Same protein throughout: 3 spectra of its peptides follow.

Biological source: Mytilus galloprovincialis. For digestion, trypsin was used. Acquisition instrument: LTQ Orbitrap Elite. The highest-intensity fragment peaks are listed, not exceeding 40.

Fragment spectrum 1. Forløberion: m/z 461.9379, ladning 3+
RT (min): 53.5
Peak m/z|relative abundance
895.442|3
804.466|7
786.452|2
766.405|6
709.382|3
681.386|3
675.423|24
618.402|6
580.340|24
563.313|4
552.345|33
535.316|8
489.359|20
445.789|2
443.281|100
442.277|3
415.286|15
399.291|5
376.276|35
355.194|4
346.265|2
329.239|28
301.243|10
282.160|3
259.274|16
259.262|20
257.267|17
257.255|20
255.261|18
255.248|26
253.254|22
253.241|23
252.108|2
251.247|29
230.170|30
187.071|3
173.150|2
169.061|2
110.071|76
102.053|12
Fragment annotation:
y1 +K[TMT6plex]: 376.276
y2 +I: 489.359
y3 +E: 618.402
y4 +G: 675.423
y5 +E: 804.466
b1 +[TMT6plex]-V: 329.239
b2 +N: 443.281
b3 +H: 580.340
b4 +E: 709.382
b4²⁺: 355.194
b5 +G: 766.405
b6 +E: 895.442
y5-H2O: 786.452
b3-NH3: 563.313
b3-NH3²⁺: 282.160
a1: 301.243
a2: 415.286
a3: 552.345
a4: 681.386
internal EG-H2O: 169.061
internal EG: 187.071
internal NH: 252.108
imm. E: 102.053
imm. H: 110.071
whole tag: 230.170
Peptide matches: {"[TMT6plex]-VNHEGEIK[TMT6plex]": "99%"}

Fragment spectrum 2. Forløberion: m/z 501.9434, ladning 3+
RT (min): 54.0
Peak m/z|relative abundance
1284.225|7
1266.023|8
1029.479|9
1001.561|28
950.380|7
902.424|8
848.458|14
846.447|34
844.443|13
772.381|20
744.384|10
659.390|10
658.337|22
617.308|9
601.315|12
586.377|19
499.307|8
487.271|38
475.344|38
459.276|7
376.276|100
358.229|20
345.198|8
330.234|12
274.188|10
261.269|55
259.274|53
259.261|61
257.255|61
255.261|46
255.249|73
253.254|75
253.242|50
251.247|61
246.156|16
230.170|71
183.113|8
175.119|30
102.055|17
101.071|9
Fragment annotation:
y1 +K[TMT6plex]: 376.276
y2 +V: 475.344
b1 +[TMT6plex]-Q: 358.229
b2 +E: 487.271
b3 +N: 601.315
b4 +G: 658.337
b5 +N: 772.381
b7 +EQ: 1029.479
y3-NH3: 586.377
a1: 330.234
a2: 459.276
a5: 744.384
imm. Q: 101.071
imm. E: 102.055
whole tag: 230.170
Peptide matches: {"[TMT6plex]-QENGNEQVK[TMT6plex]": "99%"}

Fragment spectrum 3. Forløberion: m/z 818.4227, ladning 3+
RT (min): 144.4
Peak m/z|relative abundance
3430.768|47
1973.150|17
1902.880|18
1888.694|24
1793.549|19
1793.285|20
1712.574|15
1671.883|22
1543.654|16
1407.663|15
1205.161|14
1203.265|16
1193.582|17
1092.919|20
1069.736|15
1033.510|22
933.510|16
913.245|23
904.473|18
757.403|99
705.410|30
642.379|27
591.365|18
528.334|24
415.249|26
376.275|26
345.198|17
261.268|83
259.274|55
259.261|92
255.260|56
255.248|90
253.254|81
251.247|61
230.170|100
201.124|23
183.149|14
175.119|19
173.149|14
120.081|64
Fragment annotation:
y1 +K[TMT6plex]: 376.275
y3 +SQ: 591.365
y4 +N: 705.410
y6 +DI: 933.510
b2 +[TMT6plex]-GQ: 415.249
b3 +L: 528.334
b4 +N: 642.379
b5 +D: 757.403
b6 +F: 904.473
b7 +E: 1033.510
b11: 1407.663
imm. F: 120.081
whole tag: 230.170
Peptide matches: {"[TMT6plex]-GQLNDFESTADIDINSQK[TMT6plex]": "99%"}

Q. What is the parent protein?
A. Vitellinogen open beta-sheet domain-containing protein (MGAL_10B011716, A0A8B6HL13).